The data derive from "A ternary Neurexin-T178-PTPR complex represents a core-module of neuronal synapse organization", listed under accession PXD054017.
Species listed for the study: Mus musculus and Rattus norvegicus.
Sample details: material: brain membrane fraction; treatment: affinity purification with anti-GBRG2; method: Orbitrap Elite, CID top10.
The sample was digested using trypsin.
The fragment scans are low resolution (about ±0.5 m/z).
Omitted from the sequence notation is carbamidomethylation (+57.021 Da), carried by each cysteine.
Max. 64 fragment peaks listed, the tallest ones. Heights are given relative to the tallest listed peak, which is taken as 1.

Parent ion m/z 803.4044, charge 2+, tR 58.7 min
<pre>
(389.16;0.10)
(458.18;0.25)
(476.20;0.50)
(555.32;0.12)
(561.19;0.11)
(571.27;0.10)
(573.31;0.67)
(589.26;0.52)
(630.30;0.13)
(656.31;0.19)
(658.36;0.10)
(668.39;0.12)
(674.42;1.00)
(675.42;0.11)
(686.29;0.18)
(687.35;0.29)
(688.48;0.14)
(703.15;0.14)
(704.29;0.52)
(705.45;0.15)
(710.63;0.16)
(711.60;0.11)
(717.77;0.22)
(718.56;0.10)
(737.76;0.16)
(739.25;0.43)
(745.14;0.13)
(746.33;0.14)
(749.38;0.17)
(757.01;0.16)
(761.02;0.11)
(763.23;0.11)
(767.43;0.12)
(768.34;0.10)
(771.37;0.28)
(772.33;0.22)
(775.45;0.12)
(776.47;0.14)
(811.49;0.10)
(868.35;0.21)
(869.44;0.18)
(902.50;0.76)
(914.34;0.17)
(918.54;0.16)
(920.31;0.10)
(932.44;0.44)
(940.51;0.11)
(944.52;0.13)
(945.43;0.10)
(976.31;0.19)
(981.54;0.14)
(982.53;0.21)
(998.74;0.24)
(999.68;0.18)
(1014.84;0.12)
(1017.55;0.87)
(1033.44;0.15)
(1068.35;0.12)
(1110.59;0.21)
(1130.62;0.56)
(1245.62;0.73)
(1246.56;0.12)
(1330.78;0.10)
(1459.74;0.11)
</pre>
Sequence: [+27.9949]-GFKDLDLDTPSIEK, probability 0.90
Modifications: formylation on the N-terminus; Formula: C71H112N16O26; Calculated mass: 1604.7934 Da; Precursor mass error: +0.5 ppm; Share of listed intensity explained: 61%; Bond coverage: 10 of 13; Neutral mass: 1604.794 Da
Explained peaks: 389.16 is y3 +IEK | 573.31 is y5 +PS | 674.42 is y6 +T | 902.50 is y8 +LD | 1017.55 is y9 +D | 1130.62 is y10 +L | 1245.62 is y11 +D | 761.02 is y13^2 +FK | 589.26 is b5 | 704.29 is b6 +D | 932.44 is b8 +LD | 1033.44 is b9 +T | 1330.78 is b12 +PSI | 1459.74 is b13 +E | 555.32 is y5-H2O | 771.37 is y7-H2O | 458.18 is b4-H2O | 571.27 is b5-H2O | 686.29 is b6-H2O | 687.35 is b6-NH3 | 914.34 is b8-H2O | 476.20 is b4 or y4 | 675.42 is y6 iso1 | 688.48 is b6-NH3 iso1 | 705.45 is b6 iso1 | 1246.56 is y11 iso1